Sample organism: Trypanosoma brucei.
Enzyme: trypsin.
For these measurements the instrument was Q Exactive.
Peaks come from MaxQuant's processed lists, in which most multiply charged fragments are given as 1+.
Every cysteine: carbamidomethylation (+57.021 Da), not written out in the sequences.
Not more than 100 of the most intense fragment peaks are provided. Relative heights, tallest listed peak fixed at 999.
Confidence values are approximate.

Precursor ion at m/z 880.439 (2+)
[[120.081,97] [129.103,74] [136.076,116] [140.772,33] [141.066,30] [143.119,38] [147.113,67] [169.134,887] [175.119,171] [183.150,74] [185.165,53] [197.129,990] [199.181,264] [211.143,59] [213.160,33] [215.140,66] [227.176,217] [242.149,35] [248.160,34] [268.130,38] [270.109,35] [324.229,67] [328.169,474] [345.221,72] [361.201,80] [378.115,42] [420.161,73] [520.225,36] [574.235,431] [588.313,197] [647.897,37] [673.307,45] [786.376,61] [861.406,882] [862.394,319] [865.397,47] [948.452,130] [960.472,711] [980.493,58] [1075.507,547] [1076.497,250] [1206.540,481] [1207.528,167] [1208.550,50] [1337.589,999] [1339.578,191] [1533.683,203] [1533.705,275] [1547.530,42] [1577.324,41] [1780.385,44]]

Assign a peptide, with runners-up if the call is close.
ILPVMMDVGTDNEGLR
Probability correct: 0.99

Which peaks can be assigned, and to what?
1337.59 [y12+]; 197.13 [int PV]; 169.13 [int PV-CO]; 861.41 [y8+]; 960.47 [y9+]; 1075.51 [y10+]; 1206.54 [y11+]; 328.17 [int PVM]; 574.24 [int PVMMD]; 1533.71 [y14+]; 199.18 [a2+]; 227.18 [b2+]; 588.31 [y5+]; 175.12 [y1+]; 183.15 [int LP-CO]; 345.22 [y3+]; 324.23 [b3+]; 786.38 [y7-H2O+]; 211.14 [int LP]; 673.31 [int PVMMDV]; 378.12 [int MMD]

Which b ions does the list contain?
b2 and b3.

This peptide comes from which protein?
Malic enzyme (Tb11.02.3130, Q385M3), residues 189 to 204.